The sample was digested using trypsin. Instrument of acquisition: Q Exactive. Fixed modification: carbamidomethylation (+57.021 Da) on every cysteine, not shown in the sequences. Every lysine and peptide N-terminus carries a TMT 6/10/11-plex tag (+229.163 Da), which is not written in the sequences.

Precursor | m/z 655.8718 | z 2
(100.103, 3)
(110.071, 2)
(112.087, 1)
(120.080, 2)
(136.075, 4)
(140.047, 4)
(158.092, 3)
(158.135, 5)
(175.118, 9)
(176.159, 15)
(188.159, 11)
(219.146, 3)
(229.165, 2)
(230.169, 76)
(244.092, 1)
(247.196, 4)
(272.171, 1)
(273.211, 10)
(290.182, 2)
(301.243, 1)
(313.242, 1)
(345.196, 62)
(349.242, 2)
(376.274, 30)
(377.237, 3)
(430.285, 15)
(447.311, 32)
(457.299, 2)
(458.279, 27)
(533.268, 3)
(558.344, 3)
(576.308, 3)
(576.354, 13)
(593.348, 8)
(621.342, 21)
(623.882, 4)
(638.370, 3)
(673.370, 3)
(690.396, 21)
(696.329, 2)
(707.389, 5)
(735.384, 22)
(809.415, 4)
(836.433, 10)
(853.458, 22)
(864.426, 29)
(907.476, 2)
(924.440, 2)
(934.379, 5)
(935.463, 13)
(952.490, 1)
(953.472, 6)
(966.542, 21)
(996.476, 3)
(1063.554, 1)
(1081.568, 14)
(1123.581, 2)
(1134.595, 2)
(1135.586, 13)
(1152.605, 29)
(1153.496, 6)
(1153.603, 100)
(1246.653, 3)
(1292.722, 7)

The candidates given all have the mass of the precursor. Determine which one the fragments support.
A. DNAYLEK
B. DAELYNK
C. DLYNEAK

(C)

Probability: 99%
Peak assignments: immonium Y 136.08; intact tag 230.17; int. NE 244.09; b(1) 345.20; y(1) 376.27; a(2) 430.29; y(2) 447.31; b(2) 458.28; y(3)-H2O 558.34; y(3) 576.35; a(3) 593.35; b(3) 621.34; y(4)-NH3 673.37; y(4) 690.40; a(4) 707.39; b(4) 735.38; y(5)-NH3 836.43; y(5) 853.46; b(5) 864.43; b(6) 935.46; y(6) 966.54